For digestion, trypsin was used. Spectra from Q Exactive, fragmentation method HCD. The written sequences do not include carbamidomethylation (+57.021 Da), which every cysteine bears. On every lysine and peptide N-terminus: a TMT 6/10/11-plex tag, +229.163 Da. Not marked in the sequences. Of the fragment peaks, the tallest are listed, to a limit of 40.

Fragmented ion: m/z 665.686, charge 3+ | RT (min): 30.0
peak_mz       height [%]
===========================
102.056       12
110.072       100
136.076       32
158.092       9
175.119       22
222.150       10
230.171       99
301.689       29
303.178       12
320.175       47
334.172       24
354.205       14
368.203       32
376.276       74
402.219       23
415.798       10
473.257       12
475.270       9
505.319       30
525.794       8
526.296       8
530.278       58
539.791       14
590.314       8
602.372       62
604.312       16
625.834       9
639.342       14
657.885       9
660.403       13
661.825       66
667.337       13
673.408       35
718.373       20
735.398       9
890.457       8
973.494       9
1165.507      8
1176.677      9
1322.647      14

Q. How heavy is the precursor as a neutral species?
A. Applying (m/z − 1.00728) × 3 yields 1994.036 Da.

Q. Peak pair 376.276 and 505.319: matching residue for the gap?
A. The residue mass of glutamate (E) is 129.043, which matches the gap of 129.043.

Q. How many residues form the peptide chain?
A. Residues: 13.

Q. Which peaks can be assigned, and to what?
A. 102.056: imm. E, 136.076: imm. Y, 222.150: b2++, 230.171: intact tag, 301.689: y3++, 320.175: internal-RY, 368.203: b4++, 376.276: y1+, 475.270: b6++, 505.319: y2+, 539.791: b7++, 602.372: y3+, 604.312: b8++, 661.825: b9++, 673.408: y4+, 718.373: b4-NH3+, 735.398: b4+, 1322.647: b9+

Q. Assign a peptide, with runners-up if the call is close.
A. GRYEITEEDAPEK (secure)

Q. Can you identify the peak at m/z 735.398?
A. Ion: b4+. m/z: 735.398. Corresponds to the first 4 residues (GRYE), charge 1+.

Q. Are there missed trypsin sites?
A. n = 1; after R2.